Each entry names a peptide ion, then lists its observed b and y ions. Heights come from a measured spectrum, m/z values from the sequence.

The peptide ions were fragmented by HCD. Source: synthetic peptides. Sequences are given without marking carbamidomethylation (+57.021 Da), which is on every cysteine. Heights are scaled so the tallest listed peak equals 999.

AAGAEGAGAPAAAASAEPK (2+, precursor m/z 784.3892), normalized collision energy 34
ion 912.479: 999 (y10)
ion 200.103: 659 (b3)
ion 244.166: 420 (y2)
ion 1040.537: 420 (y12)
ion 1168.596: 300 (y14)
ion 271.140: 260 (b4)
ion 531.277: 210 (y5)
ion 602.314: 170 (y6)
ion 457.204: 140 (b6)
ion 673.352: 130 (y7)
ion 143.081: 120 (b2)
ion 983.516: 120 (y11)
ion 744.389: 110 (y8)
ion 400.183: 100 (b5)
ion 444.245: 100 (y4)
ion 585.263: 100 (b8)
ion 1111.574: 100 (y13)
ion 1297.638: 100 (y15)
ion 456.743: 90 (y10 2+)
ion 656.300: 70 (b9)
ion 528.241: 60 (b7)
ion 373.208: 50 (y3)
ion 815.426: 50 (y9)
ion 147.113: 30 (y1)

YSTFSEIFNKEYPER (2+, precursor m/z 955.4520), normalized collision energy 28
ion 1082.526: 999 (y8)
ion 401.214: 569 (y3)
ion 564.278: 559 (y4)
ion 830.404: 529 (y13 2+)
ion 1195.611: 509 (y9)
ion 1411.685: 509 (y11)
ion 935.458: 460 (y7)
ion 779.880: 400 (y12 2+)
ion 821.415: 360 (y6)
ion 873.920: 360 (y14 2+)
ion 1324.653: 320 (y10)
ion 693.320: 300 (y5)
ion 706.346: 250 (y11 2+)
ion 1346.626: 210 (b11)
ion 175.119: 200 (y1)
ion 1509.690: 160 (b12)
ion 1558.754: 120 (y12)
ion 352.150: 90 (b3)
ion 715.293: 90 (b6)
ion 828.377: 80 (b7)
ion 662.830: 70 (y10 2+)
ion 251.103: 60 (b2)
ion 598.309: 60 (y9 2+)
ion 1659.801: 50 (y13)
ion 499.219: 40 (b4)
ion 1735.785: 30 (b14)
ion 1089.489: 20 (b9)
ion 541.767: 10 (y8 2+)
ion 586.251: 10 (b5)
ion 975.446: 10 (b8)
ion 1217.584: 10 (b10)

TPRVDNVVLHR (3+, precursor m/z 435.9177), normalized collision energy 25
ion 425.262: 999 (y3)
ion 524.330: 739 (y4)
ion 683.347: 689 (b6)
ion 782.416: 579 (b7)
ion 312.178: 210 (y2)
ion 262.669: 180 (y4 2+)
ion 342.177: 160 (b6 2+)
ion 391.711: 150 (b7 2+)
ion 175.119: 110 (y1)
ion 213.135: 90 (y3 2+)
ion 881.484: 90 (b8)
ion 569.304: 80 (b5)
ion 602.849: 80 (y10 2+)
ion 441.246: 40 (b8 2+)
ion 156.593: 20 (y2 2+)
ion 285.156: 10 (b5 2+)
ion 554.323: 10 (y9 2+)
ion 623.399: 10 (y5)

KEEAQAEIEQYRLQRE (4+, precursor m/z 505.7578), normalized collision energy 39
ion 617.831: 999 (y9 2+)
ion 561.289: 699 (y8 2+)
ion 496.767: 450 (y7 2+)
ion 717.870: 440 (y11 2+)
ion 682.352: 410 (y10 2+)
ion 458.225: 270 (b4)
ion 387.187: 130 (b3)
ion 432.738: 130 (y6 2+)
ion 586.283: 130 (b5)
ion 657.320: 120 (b6)
ion 545.304: 100 (y4)
ion 258.145: 80 (b2)
ion 148.060: 60 (y1)
ion 293.645: 60 (b5 2+)
ion 786.363: 60 (b7)
ion 304.162: 50 (y2)
ion 412.223: 30 (y9 3+)
ion 351.206: 20 (y5 2+)
ion 588.295: 20 (y14 3+)
ion 450.227: 10 (b8 2+)

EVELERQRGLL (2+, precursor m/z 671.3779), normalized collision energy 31
ion 606.857: 999 (y10 2+)
ion 492.801: 969 (y8 2+)
ion 371.738: 739 (y6 2+)
ion 520.778: 569 (b8 2+)
ion 605.831: 480 (b10 2+)
ion 229.118: 370 (b2)
ion 245.186: 240 (y2)
ion 358.161: 210 (b3)
ion 132.102: 200 (y1)
ion 458.309: 200 (y4)
ion 742.468: 200 (y6)

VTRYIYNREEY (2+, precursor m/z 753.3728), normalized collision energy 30
ion 662.836: 999 (b10 2+)
ion 1149.521: 779 (y8)
ion 533.793: 500 (b8 2+)
ion 873.374: 500 (y6)
ion 357.224: 470 (b3)
ion 598.315: 450 (b9 2+)
ion 796.435: 300 (b6)
ion 633.372: 290 (b5)
ion 986.458: 280 (y7)
ion 182.081: 250 (y1)
ion 201.123: 170 (b2)
ion 910.478: 170 (b7)
ion 710.310: 160 (y5)
ion 653.315: 150 (y9 2+)
ion 703.839: 140 (y10 2+)
ion 520.288: 130 (b4)

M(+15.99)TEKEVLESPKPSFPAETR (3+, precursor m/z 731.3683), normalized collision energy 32
ion 904.452: 999 (y8)
ion 276.167: 180 (y2)
ion 573.299: 170 (y5)
ion 843.938: 100 (y15 2+)
ion 608.820: 90 (y11 2+)
ion 807.400: 90 (y7)
ion 779.417: 80 (y14 2+)
ion 907.986: 80 (y16 2+)
ion 972.507: 80 (y17 2+)
ion 1129.600: 80 (y10)
ion 249.090: 70 (b2)
ion 452.730: 70 (y8 2+)
ion 734.339: 70 (b6)
ion 1063.498: 70 (b9)
ion 720.367: 60 (y6)
ion 175.119: 50 (y1)
ion 635.271: 50 (b5)
ion 729.883: 50 (y13 2+)
ion 1032.547: 50 (y9)
ion 565.304: 40 (y10 2+)
ion 847.423: 40 (b7)
ion 1216.632: 40 (y11)
ion 378.133: 30 (b3)
ion 516.777: 30 (y9 2+)
ion 976.466: 30 (b8)
ion 287.153: 20 (y5 2+)
ion 360.687: 20 (y6 2+)
ion 476.246: 20 (y4)
ion 673.341: 20 (y12 2+)
ion 894.448: 20 (b16 2+)
ion 1023.031: 20 (y18 2+)
ion 1345.675: 20 (y12)
ion 424.215: 10 (b7 2+)
ion 488.736: 10 (b8 2+)
ion 958.969: 10 (b17 2+)
ion 1288.645: 10 (b11)

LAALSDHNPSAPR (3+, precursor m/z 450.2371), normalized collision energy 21
ion 582.791: 999 (y11 2+)
ion 618.310: 370 (y12 2+)
ion 185.128: 230 (b2)
ion 490.731: 200 (y9 2+)
ion 547.273: 180 (y10 2+)
ion 256.166: 70 (b3)
ion 527.294: 70 (y5)
ion 264.150: 20 (y5 2+)
ion 389.701: 20 (y7 2+)
ion 411.709: 20 (b8 2+)
ion 447.215: 20 (y8 2+)
ion 641.337: 20 (y6)
ion 369.250: 10 (b4)

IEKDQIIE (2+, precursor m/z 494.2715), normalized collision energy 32
ion 727.398: 999 (b6)
ion 148.060: 719 (y1)
ion 614.314: 679 (b5)
ion 261.145: 509 (y2)
ion 745.409: 280 (y6)
ion 874.452: 280 (y7)
ion 243.134: 210 (b2)
ion 371.229: 90 (b3)
ion 364.203: 80 (b6 2+)

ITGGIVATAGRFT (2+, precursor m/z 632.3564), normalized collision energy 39
ion 822.447: 999 (y8)
ion 723.378: 969 (y7)
ion 329.182: 899 (b4)
ion 1049.574: 559 (y11)
ion 652.341: 490 (y6)
ion 215.139: 440 (b2)
ion 551.294: 290 (y5)
ion 1150.621: 230 (y12)
ion 480.257: 190 (y4)
ion 272.160: 100 (b3)
ion 935.531: 100 (y9)
ion 992.552: 100 (y10)
ion 267.134: 90 (y2)
ion 442.266: 80 (b5)
ion 499.293: 50 (b11 2+)
ion 423.235: 40 (y3)